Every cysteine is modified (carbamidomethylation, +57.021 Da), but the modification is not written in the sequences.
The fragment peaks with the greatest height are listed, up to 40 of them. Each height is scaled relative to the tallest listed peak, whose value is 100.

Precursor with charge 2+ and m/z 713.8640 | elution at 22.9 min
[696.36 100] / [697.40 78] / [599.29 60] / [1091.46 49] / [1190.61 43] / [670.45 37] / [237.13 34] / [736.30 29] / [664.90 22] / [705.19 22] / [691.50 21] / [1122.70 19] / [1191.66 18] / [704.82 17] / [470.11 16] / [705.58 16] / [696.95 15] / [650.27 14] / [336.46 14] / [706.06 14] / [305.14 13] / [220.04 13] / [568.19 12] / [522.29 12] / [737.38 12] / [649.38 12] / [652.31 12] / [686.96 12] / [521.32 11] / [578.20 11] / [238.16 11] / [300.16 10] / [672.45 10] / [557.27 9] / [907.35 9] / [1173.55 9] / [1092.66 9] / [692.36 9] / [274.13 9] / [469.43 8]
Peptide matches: {"VHVNQISQSETGK": "99%"}
Modified residues: none
Calculated monoisotopic mass: 1425.7212 Da
Precursor error: -5.4 ppm
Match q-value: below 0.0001
Protein match: Uncharacterized protein (AB1Y20_002262, A0AB34J8N1)
Location: 625-637
Precursor neutral mass: 1425.713 Da
Order not fixed by the main ion series: V1-H2, N4-Q5, S9-E10, T11-K13
Interpreted peaks:
- y(10), 1091.46
- y(11), 1190.61
- b(2), 237.13
- y(7), 736.30
- precursor-H2O^2+, 705.19
- b(6), 691.50
- b(10), 1122.70
- y(11) isotope, 1191.66
- y(3), 305.14
- y(7) isotope, 737.38
- y(6), 649.38
- y(5), 521.32
- b(5), 578.20
- y(11)-NH3, 1173.55
- y(10) isotope, 1092.66
- b(6) isotope, 692.36

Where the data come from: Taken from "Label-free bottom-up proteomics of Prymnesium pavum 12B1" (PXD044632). Organism: Prymnesium parvum. Recorded for this sample: strain: 12B1; material: lyophilized cell pellet; extract: tryptic peptides (urea/SDS lysate). The peptides result from digestion with trypsin. Spectra were recorded on Orbitrap Fusion using CID fragmentation. Fragments were measured at unit resolution, so match them within 0.5 m/z.